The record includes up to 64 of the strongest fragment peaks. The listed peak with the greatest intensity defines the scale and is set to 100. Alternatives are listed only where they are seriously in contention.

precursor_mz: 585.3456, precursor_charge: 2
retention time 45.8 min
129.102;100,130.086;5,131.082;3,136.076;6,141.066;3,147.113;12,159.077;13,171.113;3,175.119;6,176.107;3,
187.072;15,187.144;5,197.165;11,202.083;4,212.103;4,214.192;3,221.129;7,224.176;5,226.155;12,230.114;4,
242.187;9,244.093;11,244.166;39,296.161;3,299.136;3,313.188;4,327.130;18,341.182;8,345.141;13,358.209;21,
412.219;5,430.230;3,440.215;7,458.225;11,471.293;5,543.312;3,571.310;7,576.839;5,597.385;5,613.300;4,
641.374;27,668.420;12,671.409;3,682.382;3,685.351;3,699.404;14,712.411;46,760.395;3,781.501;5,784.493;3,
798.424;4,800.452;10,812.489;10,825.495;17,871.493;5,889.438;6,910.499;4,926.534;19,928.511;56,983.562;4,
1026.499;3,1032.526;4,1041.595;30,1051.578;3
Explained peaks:
147.113 y1
244.166 y2
358.209 y3
800.452 y7
871.493 y8
928.511 y9
1041.595 y10
242.187 b2
471.293 b5
699.404 b7
812.489 b8
926.534 b9
129.102 y1-H2O
130.086 y1-NH3
226.155 y2-H2O
341.182 y3-NH3
910.499 y9-H2O
224.176 b2-H2O
682.382 b7-NH3
214.192 a2
671.409 a7
784.493 a8
576.839 p-NH3 2+
212.103 internal GAT-H2O
230.114 internal GAT
345.141 internal GATD
Ranking:
1. KLGATDLINPK [confident, 99%]
PTMs: none | Theoretical neutral mass: 1168.6816 Da | Precursor error: -4.2 ppm | Bond coverage: 9 of 10 | Neutral mass: 1168.677 Da | Order not shown by the fragments: D6-L7

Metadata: Digestion protease: trypsin. Precursors were fragmented using HCD; instrument: Orbitrap Exploris 480.